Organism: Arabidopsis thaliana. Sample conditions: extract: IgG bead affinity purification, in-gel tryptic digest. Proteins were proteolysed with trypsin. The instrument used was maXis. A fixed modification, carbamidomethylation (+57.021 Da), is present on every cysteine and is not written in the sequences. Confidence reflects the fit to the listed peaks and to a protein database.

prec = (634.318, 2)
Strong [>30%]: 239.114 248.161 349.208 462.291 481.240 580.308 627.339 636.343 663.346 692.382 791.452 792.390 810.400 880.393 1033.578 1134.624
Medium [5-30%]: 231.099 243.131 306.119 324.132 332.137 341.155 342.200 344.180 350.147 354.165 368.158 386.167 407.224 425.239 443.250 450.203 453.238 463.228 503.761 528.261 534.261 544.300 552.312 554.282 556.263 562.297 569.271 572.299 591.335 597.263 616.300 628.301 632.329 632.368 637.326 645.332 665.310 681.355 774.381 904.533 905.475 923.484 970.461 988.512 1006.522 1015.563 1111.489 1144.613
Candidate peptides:
1) LSPSNSLEVHAN: 0.75
2) another sequence or form: 0.25
Assigned peaks:
  481.24 b5-18
  810.40 b8-18
  681.36 b7-18
  341.16 y3
  970.46 y9
  534.26 y10^2
  569.27 y5
  324.13 y3-17